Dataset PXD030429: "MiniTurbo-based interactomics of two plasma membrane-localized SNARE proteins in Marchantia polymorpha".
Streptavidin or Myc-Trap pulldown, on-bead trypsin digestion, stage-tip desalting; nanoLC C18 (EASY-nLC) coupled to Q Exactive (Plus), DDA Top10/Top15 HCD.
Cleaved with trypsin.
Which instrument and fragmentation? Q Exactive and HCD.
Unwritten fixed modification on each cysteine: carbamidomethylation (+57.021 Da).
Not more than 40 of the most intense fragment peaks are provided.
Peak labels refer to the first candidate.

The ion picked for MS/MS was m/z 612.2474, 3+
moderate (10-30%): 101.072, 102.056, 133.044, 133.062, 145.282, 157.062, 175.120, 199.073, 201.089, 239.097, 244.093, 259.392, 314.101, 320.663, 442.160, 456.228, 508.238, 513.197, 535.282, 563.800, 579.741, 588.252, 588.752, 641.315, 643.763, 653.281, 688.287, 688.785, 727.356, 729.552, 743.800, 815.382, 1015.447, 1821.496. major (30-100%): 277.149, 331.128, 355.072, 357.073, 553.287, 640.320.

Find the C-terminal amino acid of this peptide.
R (arginine).

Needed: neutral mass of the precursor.
(m/z − 1.00728) × 3 = 1833.720 Da.

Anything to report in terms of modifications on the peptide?
None.

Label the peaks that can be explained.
{"y1 +R": 175.120, "y4 +GSH": 456.228, "y5 +P": 553.287, "y5++": 277.149, "y6 +S": 640.320, "y6++": 320.663, "y7 +S": 727.356, "y10 +SNS": 1015.447, "y10++": 508.238, "y11++ +C": 588.252, "y13++ +AE": 688.287, "y5-H2O": 535.282, "y11-NH3++": 579.741, "y12-H2O++": 643.763, "y14-NH3++": 743.800, "b2-H2O": 199.073, "b3-H2O": 314.101, "b4-H2O": 442.160, "b5-H2O": 513.197, "a1": 102.056, "internal AE": 201.089, "internal DQ": 244.093, "internal SDQ": 331.128, "imm Q": 101.072, "imm C(cam)": 133.044, "y11++ isotope": 588.752, "y13++ isotope": 688.785}

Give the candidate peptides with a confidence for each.
ESDQAECSNSSSPGSHR
Reliability: almost certain

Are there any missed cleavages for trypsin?
The peptide contains none.

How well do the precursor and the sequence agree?
+1.1 ppm, based on a calculated m/z of 612.2467.